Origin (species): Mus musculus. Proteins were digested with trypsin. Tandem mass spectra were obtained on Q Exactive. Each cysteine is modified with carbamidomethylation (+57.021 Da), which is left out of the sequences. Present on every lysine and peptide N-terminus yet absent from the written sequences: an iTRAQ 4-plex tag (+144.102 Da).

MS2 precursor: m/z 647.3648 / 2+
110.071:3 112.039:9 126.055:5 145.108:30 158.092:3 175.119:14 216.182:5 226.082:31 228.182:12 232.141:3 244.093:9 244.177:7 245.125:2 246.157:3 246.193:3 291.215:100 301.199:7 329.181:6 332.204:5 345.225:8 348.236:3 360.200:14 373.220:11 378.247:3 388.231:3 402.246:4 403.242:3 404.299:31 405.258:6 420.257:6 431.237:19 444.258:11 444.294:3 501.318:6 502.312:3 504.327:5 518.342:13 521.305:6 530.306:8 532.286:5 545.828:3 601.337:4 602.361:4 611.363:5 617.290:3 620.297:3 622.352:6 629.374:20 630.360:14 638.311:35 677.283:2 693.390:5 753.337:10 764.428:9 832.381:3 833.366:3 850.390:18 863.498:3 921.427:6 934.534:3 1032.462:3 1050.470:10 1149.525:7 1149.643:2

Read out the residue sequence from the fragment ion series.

For the precursor at m/z 647.3648 in charge state 2+, the neutral mass is 1292.715 Da.

The y series goes from the C-terminus, and its starting value is water plus a proton (19.018):
y1 291.215: +272.197 = K(+144.10)
y2 420.257: +129.042 = E
y3 521.305: +101.048 = T
y4 622.352: +101.047 = T
y5 693.390: +71.038 = A
y6 764.428: +71.038 = A
y7 863.498: +99.070 = V
y8 934.534: +71.036 = A
Taking the last y ion from MH+ leaves 359.19 = a gap that fits N + T, or Q + S, after taking off the terminal +144.10 (order open)

b-ion ladder, read starting at the N-terminus, from a single proton (1.007):
b1 232.141: +231.134 = S with the terminal +144.10
b? 360.200: +128.059 = a gap that fits Q, or A + G (order open)
b? 431.237: +71.037 = A
b? 530.306: +99.069 = V
b? 601.337: +71.031 = A

Combined: S[128.059]AVAATTEK. These steps give only the mass of each gap.

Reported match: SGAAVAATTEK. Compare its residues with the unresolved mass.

128.059 Da is GA, whose residues add up to 128.059.
Total: 1292.718 Da calculated, 1292.715 Da from the precursor.

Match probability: 99%
Marked peaks: y1 at 291.215 | y2 at 420.257 | y3 at 521.305 | y4 at 622.352 | y5 at 693.390 | y6 at 764.428 | y7 at 863.498 | y8 at 934.534 | b1 at 232.141 | b3 at 360.200 | b4 at 431.237 | b5 at 530.306 | b6 at 601.337 | y2-H2O at 402.246 | a3 at 332.204 | a4 at 403.242 | a5 at 502.312 | intact tag at 145.108